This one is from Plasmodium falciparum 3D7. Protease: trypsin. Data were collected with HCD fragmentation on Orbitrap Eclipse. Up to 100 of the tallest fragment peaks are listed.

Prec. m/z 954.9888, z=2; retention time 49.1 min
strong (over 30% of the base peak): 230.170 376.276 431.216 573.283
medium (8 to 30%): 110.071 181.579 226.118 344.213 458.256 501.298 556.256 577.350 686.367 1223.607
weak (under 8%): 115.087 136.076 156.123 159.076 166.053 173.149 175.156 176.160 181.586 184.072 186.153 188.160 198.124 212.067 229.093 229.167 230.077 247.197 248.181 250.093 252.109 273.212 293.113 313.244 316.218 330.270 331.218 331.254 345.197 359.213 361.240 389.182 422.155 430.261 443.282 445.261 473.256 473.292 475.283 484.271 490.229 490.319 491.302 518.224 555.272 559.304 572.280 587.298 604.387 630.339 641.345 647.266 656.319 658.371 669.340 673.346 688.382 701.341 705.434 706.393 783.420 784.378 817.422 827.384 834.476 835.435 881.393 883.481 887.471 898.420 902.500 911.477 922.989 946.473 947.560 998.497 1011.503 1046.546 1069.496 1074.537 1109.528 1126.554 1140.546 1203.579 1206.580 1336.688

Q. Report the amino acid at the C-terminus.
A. Lysine (K)

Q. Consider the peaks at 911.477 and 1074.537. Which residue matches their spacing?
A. The step is 163.060; tyrosine (Y) has residue mass 163.063 and matches it.

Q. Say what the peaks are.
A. y1 +K[TMT6plex] at 376.276, y2 +N at 490.319, y3 +S at 577.350, y4 +E at 706.393, y5 +E at 835.435, y6 +Y at 998.497, y7 +Q at 1126.554, y8 +P at 1223.607, y9 +L at 1336.688, b1 +[TMT6plex]-N at 344.213, b2 +N at 458.256, b3 +D at 573.283, b4 +L at 686.367, b5 +P at 783.420, b6 +Q at 911.477, b7 +Y at 1074.537, b8 +E at 1203.579, y2-NH3 at 473.292, y4-H2O at 688.382, y5-H2O at 817.422, y7-NH3 at 1109.528, y8-NH3 at 1206.580, b3-H2O at 555.272, b3-NH3 at 556.256, b4-NH3 at 669.340, a1 at 316.218, a2 at 430.261, a4 at 658.371, a6 at 883.481, a7 at 1046.546, parent-NH3²⁺ at 946.473, int PQ-CO at 198.124, int PQ at 226.118, int ND at 230.077, int YE at 293.113, int PQY at 389.182, int YEE at 422.155, int PQYE at 518.224, int PQYEE at 647.266, Y immonium at 136.076, cleaved tag at 230.170

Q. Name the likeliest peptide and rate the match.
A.
1. [TMT6plex]-NNDLPQYEESNK[TMT6plex]: 0.99

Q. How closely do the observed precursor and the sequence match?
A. We calculate m/z 954.9888, so the error is 0.0 ppm.

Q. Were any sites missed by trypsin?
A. It has none.